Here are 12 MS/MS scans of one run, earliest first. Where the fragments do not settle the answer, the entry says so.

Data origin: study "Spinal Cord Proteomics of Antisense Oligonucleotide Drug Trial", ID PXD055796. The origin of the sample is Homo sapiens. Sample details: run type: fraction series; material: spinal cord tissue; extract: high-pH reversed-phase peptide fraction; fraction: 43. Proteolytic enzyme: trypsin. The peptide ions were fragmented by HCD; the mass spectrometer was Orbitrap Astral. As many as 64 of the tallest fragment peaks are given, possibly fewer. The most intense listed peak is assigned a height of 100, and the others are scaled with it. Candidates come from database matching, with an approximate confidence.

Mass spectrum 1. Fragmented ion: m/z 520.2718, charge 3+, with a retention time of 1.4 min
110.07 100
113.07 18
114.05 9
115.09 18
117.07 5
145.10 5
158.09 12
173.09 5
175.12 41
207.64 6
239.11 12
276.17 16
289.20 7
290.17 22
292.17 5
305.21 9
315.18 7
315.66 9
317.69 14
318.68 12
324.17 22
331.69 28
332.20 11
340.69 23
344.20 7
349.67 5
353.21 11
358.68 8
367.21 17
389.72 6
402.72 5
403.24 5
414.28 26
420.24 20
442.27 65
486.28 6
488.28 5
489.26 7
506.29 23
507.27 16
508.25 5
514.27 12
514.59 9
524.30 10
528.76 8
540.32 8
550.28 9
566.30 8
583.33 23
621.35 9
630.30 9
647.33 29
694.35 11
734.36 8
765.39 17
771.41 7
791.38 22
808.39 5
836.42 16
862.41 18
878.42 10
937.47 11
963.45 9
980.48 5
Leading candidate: [TMTpro]-HHTAAFEER[Deamidated]R (confidence 80%)
Assigned peaks:
110.07: H immonium
145.10: internal TA-CO
158.09: y1-NH3
173.09: internal TA
175.12: y1
239.11: internal HT
290.17: b2^2
305.21: whole tag
315.18: y2-NH3
331.69: b3-H2O^2
332.20: y2
340.69: b3^2
367.21: b4-H2O^2
402.72: b5-H2O^2
414.28: a1
442.27: b1
514.27: p-H2O^3
514.59: p-NH3^3
808.39: y6
862.41: y7-NH3
963.45: y8-NH3
980.48: y8

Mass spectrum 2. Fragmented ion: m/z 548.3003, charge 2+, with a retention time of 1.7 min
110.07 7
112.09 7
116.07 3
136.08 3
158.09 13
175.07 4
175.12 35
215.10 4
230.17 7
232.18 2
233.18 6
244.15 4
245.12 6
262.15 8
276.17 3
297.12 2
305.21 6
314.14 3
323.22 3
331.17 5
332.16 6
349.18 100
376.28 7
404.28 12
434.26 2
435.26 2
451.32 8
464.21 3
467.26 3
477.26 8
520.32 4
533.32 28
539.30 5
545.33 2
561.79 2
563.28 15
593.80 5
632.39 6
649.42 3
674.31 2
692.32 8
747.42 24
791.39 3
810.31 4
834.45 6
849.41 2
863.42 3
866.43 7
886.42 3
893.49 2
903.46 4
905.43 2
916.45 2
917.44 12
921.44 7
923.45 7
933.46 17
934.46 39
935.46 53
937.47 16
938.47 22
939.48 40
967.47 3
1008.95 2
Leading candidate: [TMTpro]-VEVDSSR (confidence 99%)
Modifications: a TMTpro tag on the N-terminus
Elemental formula: C39[13C]7H79N11[15N]2O17
Monoisotopic mass: 1094.5892 Da
Source protein: Lamin-B2 (LMNB2, Q03252)
Cleavage: one end was not made by the enzyme
Assigned peaks:
112.09: R-NH3 immonium
158.09: y1-NH3
175.07: internal SS
175.12: y1
215.10: internal VD
245.12: y2-NH3
262.15: y2
305.21: whole tag
331.17: y3-H2O
332.16: y3-NH3
349.18: y3
376.28: a1
404.28: b1
464.21: y4
533.32: b2
539.30: p-H2O^2
563.28: y5
632.39: b3
674.31: y6-H2O
692.32: y6
747.42: b4
834.45: b5

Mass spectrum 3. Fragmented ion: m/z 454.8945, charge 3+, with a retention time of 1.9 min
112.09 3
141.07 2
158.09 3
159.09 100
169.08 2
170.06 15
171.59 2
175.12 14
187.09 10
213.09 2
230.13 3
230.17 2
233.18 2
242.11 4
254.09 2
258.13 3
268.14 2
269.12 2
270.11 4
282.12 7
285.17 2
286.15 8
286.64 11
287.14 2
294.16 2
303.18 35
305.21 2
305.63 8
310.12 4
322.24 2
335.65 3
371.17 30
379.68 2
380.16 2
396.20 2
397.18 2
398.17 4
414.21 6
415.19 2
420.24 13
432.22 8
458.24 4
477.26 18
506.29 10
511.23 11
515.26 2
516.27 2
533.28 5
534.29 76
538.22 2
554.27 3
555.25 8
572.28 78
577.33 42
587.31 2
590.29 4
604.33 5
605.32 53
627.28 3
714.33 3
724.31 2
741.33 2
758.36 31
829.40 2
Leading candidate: [TMTpro]-DGGAWGT[Dehydrated]EQR (confidence 65%) / [TMTpro]-DGGAWGTE[Dehydrated]QR (confidence 25%)
The fragments leave the site open.
Source protein: Galectin-1 (LGALS1, P09382)
Assigned peaks for the leading candidate:
112.09: R-NH3 immonium
141.07: internal GT[Dehydrated]
158.09: y1-NH3
159.09: W immonium
175.12: y1
213.09: internal T[Dehydrated]E
258.13: y4^2
270.11: internal GT[Dehydrated]E
285.17: y2-H2O
286.15: y2-NH3
286.64: y5^2
303.18: y2
305.21: whole tag
371.17: y6-NH3^2
379.68: y6^2
398.17: internal GT[Dehydrated]EQ
414.21: y3-H2O
420.24: b1
432.22: y3
477.26: b2
506.29: a3
515.26: y4
516.27: b3-H2O
534.29: b3
554.27: y5-H2O
555.25: y5-NH3
572.28: y5
577.33: a4
587.31: b4-H2O
605.32: b4
741.33: y6-NH3
758.36: y6
829.40: y7

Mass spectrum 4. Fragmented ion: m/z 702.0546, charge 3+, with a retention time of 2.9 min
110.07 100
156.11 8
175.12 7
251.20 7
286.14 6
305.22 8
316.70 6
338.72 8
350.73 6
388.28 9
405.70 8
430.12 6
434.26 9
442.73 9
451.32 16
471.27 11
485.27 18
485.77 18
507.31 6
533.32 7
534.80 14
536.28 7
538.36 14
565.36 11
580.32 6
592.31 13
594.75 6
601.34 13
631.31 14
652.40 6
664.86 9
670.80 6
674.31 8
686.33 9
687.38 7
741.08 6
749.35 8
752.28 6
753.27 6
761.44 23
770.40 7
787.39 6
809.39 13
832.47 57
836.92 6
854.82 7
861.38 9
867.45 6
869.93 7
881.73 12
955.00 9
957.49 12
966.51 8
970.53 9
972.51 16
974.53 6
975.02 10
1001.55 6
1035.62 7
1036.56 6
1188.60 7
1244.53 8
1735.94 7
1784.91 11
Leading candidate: [TMTpro]-EVVEAHVDQK[Succinyl]NK[TMTpro] (confidence 90%)
Modifications: a TMTpro tag on the N-terminus, succinylation on K10 and a TMTpro tag on K12
Elemental formula: C79[13C]14H152N20[15N]4O30
Monoisotopic mass: 2103.1457 Da
Source protein: Glutamine amidotransferase-like class 1 domain-containing protein 3, mitochondrial (GATD3, P0DPI2)
Assigned peaks:
110.07: H immonium
305.22: whole tag
434.26: b1
451.32: y1
485.27: b6^2
485.77: b6^2 iso1
533.32: b2
534.80: b7^2
565.36: y2
592.31: b8^2
761.44: b4
770.40: b10^2
832.47: b5
1036.56: y5

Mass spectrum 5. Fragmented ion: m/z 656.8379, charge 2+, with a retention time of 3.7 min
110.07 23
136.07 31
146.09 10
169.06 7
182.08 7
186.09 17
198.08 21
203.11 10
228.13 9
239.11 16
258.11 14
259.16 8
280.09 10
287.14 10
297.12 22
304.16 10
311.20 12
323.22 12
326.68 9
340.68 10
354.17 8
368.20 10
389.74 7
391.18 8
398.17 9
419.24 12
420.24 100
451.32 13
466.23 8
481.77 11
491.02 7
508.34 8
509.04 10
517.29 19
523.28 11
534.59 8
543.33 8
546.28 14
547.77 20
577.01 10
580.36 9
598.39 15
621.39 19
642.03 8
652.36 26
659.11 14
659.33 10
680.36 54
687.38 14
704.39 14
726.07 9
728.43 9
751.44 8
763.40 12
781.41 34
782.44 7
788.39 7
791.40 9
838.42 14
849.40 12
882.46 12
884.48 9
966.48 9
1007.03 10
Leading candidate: [TMTpro]-DPYTGQQIS (confidence 98%)
Modifications: a TMTpro tag on the N-terminus
Elemental formula: C51[13C]7H90N12[15N]2O20
Monoisotopic mass: 1311.6631 Da
Cleavage: one end was not made by the enzyme
Assigned peaks:
136.07: Y immonium
420.24: b1
517.29: b2
652.36: a3
680.36: b3
763.40: b4-H2O
781.41: b4
838.42: b5
966.48: b6

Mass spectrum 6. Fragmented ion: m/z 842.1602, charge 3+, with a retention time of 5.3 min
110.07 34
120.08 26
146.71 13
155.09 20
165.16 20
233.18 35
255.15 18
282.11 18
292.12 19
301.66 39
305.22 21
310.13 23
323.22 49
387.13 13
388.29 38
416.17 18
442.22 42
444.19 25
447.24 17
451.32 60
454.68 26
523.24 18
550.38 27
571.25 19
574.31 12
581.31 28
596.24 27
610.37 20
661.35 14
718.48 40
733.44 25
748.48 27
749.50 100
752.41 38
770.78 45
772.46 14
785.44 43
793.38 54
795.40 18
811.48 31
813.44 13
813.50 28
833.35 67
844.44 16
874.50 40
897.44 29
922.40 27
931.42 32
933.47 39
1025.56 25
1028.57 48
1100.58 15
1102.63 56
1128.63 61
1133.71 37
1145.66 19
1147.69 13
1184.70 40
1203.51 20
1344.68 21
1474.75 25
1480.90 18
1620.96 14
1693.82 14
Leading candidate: [TMTpro]-HC[Carbamidomethyl]LQTVWNK[TMTpro]PTVK[TMTpro] selected as M+1 (confidence 70%)
Assigned peaks:
110.07: H immonium
301.66: b2^2
451.32: y1
550.38: y2
574.31: a2
748.48: y4
1025.56: b6-H2O
1028.57: b12-NH3^2
1480.90: y7

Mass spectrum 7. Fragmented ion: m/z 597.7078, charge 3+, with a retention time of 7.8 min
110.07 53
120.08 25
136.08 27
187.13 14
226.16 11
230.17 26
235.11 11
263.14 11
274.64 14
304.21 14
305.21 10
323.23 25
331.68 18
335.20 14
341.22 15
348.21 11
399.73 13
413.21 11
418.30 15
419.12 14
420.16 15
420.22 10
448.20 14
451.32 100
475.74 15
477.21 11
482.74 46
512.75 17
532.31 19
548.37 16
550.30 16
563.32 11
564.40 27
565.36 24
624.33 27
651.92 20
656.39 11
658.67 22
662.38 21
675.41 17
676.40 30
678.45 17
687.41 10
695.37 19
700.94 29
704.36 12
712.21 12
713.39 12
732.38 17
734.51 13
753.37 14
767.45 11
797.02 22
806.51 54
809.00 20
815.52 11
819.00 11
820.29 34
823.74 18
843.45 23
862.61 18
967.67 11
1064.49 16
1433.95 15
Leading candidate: [TMTpro]-IFIQHNGLIK[TMTpro] (confidence 99%)
Modifications: a TMTpro tag on the N-terminus and a TMTpro tag on K10
Elemental formula: C72[13C]14H141N17[15N]4O19
Monoisotopic mass: 1790.1064 Da
Cleavage: one end was not made by the enzyme
Assigned peaks:
110.07: H immonium
120.08: F immonium
226.16: y1^2
305.21: whole tag
418.30: b1
451.32: y1
564.40: y2
565.36: b2
662.38: b9-NH3^2
678.45: b3
687.41: y9^2
734.51: y4
806.51: b4

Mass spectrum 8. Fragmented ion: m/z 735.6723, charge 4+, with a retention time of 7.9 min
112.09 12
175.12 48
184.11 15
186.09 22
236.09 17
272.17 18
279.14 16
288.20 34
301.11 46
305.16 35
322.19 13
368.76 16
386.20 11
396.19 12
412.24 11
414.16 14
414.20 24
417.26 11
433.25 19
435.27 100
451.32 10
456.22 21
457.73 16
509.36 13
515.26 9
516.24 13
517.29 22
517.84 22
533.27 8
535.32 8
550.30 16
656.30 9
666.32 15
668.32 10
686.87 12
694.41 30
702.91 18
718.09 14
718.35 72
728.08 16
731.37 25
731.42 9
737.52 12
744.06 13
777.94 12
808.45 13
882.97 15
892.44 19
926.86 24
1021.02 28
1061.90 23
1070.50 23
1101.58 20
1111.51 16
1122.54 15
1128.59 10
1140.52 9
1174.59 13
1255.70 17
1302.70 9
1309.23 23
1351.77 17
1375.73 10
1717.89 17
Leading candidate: [TMTpro]-K[TMTpro]PPMIDNPSYQGIWK[TMTpro]PR (confidence 65%)
Assigned peaks:
112.09: R-NH3 immonium
175.12: y1
272.17: y2
702.91: b7^2
731.42: p-NH3^4
737.52: b1
882.97: y12^2
1351.77: y8

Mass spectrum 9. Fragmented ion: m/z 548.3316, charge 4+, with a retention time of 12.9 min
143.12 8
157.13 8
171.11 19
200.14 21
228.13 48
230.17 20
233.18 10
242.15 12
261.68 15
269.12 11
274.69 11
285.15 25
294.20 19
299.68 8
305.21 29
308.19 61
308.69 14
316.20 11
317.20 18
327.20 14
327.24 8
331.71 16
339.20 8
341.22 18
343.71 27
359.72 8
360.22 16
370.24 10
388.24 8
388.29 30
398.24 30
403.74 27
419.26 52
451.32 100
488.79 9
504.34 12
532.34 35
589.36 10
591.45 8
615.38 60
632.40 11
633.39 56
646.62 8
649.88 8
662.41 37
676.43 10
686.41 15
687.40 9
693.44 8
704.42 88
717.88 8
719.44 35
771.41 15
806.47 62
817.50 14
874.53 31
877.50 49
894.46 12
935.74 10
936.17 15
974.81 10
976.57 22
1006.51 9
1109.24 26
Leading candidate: [TMTpro]-NLTALGLNLVASGGT[Dehydrated]AK[TMTpro] (confidence 80%)
Assigned peaks:
143.12: internal LG-CO
171.11: internal LG
200.14: internal LN-CO
228.13: internal LN
242.15: internal ALG
261.68: y2^2
269.12: internal GGT[Dehydrated]A
285.15: internal GLN
294.20: y3-H2O^2
305.21: whole tag
327.20: internal NLV
331.71: y4^2
341.22: internal LNL
360.22: y5^2
398.24: internal LGLN
403.74: y6^2
419.26: b1
451.32: y1
488.79: y8^2
504.34: a2
532.34: b2
615.38: b3-H2O
633.39: b3
649.88: y11-H2O^2
662.41: y4
676.43: a4
686.41: b4-H2O
687.40: y12^2
704.42: b4
719.44: y5
806.47: y6
817.50: b5
874.53: b6
877.50: y7
976.57: y8

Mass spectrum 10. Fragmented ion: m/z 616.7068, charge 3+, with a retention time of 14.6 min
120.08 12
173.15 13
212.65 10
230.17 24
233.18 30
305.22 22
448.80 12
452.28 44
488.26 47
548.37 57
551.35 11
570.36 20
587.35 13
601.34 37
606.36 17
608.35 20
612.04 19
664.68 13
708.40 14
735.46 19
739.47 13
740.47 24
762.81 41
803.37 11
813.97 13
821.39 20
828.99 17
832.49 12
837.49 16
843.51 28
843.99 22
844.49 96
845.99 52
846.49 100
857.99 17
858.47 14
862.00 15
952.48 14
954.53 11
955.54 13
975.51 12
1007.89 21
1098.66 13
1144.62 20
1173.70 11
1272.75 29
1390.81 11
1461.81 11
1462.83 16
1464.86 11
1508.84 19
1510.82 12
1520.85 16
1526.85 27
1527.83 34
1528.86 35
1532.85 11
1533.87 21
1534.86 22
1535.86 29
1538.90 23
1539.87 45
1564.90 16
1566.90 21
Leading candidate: [TMTpro]-FVSISDLLVPK[TMTpro], carrying a sodium ion in place of a proton (+21.982 Da) at an undetermined site (confidence 40%)
Assigned peaks:
120.08: F immonium
305.22: whole tag
452.28: b1
548.37: y2
551.35: b2
975.51: b6

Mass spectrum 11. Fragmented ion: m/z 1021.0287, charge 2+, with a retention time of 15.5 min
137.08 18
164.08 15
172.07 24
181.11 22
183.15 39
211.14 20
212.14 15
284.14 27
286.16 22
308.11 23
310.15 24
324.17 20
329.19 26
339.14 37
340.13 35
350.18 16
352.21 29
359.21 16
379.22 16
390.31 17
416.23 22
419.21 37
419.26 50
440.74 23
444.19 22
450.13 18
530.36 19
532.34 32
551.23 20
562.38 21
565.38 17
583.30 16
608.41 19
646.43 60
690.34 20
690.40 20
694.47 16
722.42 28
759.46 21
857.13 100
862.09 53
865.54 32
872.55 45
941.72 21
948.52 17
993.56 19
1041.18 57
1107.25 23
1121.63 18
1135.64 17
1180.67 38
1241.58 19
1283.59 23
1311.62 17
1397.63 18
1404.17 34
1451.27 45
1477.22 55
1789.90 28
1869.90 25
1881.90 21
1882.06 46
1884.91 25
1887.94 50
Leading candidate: [TMTpro]-NLLNLFC[Carbamidomethyl]ELTC[Carbamidomethyl]SPR (confidence 60%)
Assigned peaks:
359.21: y3
419.26: b1
532.34: b2
759.46: b4
872.55: b5

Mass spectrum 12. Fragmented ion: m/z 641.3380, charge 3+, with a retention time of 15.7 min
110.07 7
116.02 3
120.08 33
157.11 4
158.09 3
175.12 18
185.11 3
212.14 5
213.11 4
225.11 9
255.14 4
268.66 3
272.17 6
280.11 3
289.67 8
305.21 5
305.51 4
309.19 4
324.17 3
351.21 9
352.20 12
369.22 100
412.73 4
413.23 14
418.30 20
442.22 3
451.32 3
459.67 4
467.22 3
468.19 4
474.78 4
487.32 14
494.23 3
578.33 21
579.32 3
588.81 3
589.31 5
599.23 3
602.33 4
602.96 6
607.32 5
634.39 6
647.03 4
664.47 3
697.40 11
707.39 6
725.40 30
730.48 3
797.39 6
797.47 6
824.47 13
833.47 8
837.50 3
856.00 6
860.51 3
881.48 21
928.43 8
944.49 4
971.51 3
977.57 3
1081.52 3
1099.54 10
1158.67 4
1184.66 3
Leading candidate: [TMTpro]-LC[Carbamidomethyl]FVGLMS[Dehydrated]MIDPPR (confidence 55%) / [TMTpro]-LC[Carbamidomethyl]FVGLMSMID[Dehydrated]PPR (confidence 30%)
The fragments leave the site open.
Assigned peaks for the leading candidate:
120.08: F immonium
158.09: y1-NH3
175.12: y1
185.11: y3^2
255.14: y2-NH3
272.17: y2
305.21: whole tag
351.21: y3-H2O
352.20: y3-NH3
369.22: y3
418.30: b1
467.22: y4-NH3
578.33: b2
579.32: y5-H2O
697.40: a3
707.39: b3-H2O
725.40: b3
797.39: y7
824.47: b4
881.48: b5
928.43: y8
1081.52: y10-NH3